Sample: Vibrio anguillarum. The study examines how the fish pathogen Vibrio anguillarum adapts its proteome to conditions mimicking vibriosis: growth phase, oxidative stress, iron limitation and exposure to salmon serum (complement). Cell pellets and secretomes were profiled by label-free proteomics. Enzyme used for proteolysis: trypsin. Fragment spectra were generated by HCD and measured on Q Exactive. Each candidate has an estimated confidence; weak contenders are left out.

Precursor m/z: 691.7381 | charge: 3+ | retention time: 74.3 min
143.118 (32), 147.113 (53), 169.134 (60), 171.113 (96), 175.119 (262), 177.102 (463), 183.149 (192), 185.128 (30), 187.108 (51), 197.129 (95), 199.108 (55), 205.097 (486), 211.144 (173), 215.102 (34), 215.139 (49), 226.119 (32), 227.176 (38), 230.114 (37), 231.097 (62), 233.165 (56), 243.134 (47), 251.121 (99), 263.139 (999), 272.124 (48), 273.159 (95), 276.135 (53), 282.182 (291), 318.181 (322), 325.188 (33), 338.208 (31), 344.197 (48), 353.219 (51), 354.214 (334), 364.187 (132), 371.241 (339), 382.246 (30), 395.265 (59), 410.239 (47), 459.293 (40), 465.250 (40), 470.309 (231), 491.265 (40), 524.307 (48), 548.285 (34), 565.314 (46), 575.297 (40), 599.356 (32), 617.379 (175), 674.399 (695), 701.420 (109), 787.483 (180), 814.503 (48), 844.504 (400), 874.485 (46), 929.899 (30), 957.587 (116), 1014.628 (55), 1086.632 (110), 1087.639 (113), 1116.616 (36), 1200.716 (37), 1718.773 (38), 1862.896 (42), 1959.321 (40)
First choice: GFLFGAPLALELGLGFVPVR
Reliability: 0.99
Chemical formula: C102H157N23O23
Calculated mass: 2072.1823 Da
Share of listed intensity explained: 70%
Bond coverage: 13 of 19
Protein match: Adenine phosphoribosyltransferase (apt, A0A191W2S3)
Location: 65-84
Species: Vibrio anguillarum
Observed mass: 2072.192 Da
Order not shown by the fragments: G1-F2, G5-A9, P18-V19
Explained peaks: 175.119 (y1), 371.241 (y3), 470.309 (y4), 617.379 (y5), 674.399 (y6), 787.483 (y7), 844.504 (y8), 957.587 (y9), 1086.632 (y10), 205.097 (b2), 318.181 (b3), 465.250 (b4), 874.485 (b9), 1116.616 (b11), 354.214 (y3-NH3), 575.297 (b6-H2O), 177.102 (a2), 143.118 (int. LG-CO), 169.134 (int. VP-CO), 171.113 (int. LG), 183.149 (int. PL-CO), 185.128 (int. LA), 197.129 (int. VP), 211.144 (int. PL), 215.139 (int. LE-CO), 226.119 (int. GAP), 243.134 (int. LE), 276.135 (int. FGA), 282.182 (int. APL), 344.197 (int. FVP), 353.219 (int. APLA), 395.265 (int. PLAL), 524.307 (int. PLALE), 1087.639 (y10 13C)